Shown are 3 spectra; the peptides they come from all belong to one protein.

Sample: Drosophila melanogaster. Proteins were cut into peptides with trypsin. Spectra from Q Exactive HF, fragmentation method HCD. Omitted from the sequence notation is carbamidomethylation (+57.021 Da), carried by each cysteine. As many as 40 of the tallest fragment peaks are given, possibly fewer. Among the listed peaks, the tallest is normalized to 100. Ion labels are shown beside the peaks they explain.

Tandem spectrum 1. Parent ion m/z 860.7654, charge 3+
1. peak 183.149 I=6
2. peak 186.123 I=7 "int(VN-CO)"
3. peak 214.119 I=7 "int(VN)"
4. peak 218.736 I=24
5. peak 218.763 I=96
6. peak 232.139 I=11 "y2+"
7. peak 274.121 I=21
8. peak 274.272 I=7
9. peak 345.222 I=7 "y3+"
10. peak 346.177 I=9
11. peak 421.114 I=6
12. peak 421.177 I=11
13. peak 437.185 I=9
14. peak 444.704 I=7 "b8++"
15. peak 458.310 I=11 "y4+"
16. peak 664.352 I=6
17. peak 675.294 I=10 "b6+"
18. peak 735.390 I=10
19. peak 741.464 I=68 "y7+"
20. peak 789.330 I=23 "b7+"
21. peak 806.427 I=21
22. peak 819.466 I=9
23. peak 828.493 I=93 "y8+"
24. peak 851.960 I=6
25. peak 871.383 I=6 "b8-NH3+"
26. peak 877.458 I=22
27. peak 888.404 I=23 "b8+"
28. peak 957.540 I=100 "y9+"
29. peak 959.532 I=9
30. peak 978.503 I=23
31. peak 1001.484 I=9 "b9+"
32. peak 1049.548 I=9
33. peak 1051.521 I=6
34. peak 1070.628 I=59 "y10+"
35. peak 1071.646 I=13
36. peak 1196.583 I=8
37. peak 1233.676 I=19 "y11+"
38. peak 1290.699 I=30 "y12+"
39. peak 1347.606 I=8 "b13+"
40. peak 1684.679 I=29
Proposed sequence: GHM[Oxidation]YAVNVLDSSGYIESPSVILGR
P(correct): 99%

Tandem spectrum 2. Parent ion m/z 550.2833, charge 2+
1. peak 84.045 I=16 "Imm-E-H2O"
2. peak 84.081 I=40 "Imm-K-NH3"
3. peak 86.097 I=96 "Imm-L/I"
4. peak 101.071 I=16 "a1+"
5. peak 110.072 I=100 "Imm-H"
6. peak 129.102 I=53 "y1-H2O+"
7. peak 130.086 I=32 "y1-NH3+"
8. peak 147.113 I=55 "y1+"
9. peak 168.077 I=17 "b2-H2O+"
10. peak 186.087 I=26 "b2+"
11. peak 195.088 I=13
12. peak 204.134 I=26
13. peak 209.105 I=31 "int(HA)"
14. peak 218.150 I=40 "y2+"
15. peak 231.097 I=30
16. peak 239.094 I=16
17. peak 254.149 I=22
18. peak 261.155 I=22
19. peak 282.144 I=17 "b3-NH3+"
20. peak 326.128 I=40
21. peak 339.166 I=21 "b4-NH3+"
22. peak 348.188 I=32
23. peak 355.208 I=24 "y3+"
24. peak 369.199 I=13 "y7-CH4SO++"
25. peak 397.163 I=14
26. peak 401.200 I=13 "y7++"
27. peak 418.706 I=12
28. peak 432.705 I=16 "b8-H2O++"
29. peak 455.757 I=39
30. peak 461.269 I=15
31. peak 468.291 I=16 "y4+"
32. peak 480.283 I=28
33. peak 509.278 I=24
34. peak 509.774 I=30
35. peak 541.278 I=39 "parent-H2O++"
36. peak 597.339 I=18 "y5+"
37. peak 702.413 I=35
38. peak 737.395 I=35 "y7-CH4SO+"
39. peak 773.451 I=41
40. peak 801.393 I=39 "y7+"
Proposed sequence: QGIGM[Oxidation]ELHAK
P(correct): 99%
Apparently also in the isolation window: MGHAGAIISGGK/2 at m/z 549.79, with 204.13: y2+ | 261.16: y3+ | 326.13: b3+ | 348.19: y4+ | 397.16: b4+ | 461.27: y5+ | 702.41: y8+ | 773.45: y9+

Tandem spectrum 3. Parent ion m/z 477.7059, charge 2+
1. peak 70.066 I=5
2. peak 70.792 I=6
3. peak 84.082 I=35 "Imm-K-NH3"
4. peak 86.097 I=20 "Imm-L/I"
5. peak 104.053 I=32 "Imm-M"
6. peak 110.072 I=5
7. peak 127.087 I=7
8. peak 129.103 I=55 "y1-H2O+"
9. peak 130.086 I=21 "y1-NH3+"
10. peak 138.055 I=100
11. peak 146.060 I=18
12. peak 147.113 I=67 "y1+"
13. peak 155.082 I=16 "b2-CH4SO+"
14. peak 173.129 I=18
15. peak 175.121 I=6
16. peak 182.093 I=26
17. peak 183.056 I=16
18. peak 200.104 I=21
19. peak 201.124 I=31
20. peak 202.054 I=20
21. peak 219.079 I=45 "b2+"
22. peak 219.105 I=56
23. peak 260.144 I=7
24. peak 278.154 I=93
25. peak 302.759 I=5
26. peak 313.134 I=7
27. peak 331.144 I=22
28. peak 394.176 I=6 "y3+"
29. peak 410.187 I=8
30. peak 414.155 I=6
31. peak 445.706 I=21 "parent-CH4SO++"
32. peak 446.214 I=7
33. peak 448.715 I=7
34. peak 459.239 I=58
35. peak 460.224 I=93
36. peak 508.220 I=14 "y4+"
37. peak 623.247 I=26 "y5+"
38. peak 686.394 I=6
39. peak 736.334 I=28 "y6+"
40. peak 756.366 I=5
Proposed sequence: AM[Oxidation]IDNCSK
P(correct): 99%

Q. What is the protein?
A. SD01848p (CPT2, Q8MQY1).

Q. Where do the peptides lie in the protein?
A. QGIGMELHAK (114-123), GHMYAVNVLDSSGYIESPSVILGR (274-297), AMIDNCSK (566-573).

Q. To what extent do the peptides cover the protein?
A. The peptides cover 42 of the 696 residues, i.e. 6%.